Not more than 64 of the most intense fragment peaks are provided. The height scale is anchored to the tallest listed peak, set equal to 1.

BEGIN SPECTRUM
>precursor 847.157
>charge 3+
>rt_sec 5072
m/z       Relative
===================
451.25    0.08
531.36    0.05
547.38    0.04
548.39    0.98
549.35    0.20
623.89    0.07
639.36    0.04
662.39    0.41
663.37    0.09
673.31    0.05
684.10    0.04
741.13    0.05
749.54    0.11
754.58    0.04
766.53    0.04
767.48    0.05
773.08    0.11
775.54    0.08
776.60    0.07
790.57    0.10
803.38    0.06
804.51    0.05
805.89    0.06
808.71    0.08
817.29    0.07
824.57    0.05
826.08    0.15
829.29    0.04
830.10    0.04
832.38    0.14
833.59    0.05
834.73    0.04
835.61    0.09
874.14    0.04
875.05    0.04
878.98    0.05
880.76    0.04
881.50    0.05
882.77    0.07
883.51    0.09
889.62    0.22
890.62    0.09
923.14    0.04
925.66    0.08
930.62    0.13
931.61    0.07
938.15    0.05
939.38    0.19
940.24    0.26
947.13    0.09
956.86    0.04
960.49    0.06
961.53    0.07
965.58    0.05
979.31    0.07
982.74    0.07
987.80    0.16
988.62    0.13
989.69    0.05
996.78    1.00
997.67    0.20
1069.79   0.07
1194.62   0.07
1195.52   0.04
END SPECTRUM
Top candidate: VFHLLGVDTLVVTNAAGGLNPK[+304.2071] (confidence 0.99)
Calculated monoisotopic mass: 2538.4494 Da | Intensity explained: 60% | Backbone bonds with an ion: 10 of 21 | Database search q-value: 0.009 | From protein: Purine nucleoside phosphorylase (PNP, P00491)
Matched peaks: y(1) = 451.25, y(2)-NH3 = 531.36, y(2) = 548.39, y(2)+i = 549.35, y(3) = 662.39, y(3)+i = 663.37, b(7) = 766.53, y(4) = 775.54, b(15)(2+) = 790.57, b(16)(2+) = 826.08, y(5) = 832.38, b(8) = 881.50, y(6) = 889.62, y(6)+i = 890.62, b(19)-H2O(2+) = 930.62, b(19)(2+) = 939.38, y(7) = 960.49, b(20)-H2O(2+) = 987.80, b(20)(2+) = 996.78, b(11) = 1194.62, b(11)+i = 1195.52

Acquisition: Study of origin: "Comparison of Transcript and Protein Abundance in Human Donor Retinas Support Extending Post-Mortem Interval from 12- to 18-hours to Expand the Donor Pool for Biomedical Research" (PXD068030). Material from Homo sapiens was analysed. Sample conditions: material: retina (macular punch inferior to fovea); mixed in multiplex: post-mortem interval 12 h and 18 h, 7 donors; fraction: high pH fraction 35% acetonitrile. Digest: trypsin. Recorded with CID fragmentation (instrument: Orbitrap Eclipse). Fragment m/z values are accurate only to about 0.5.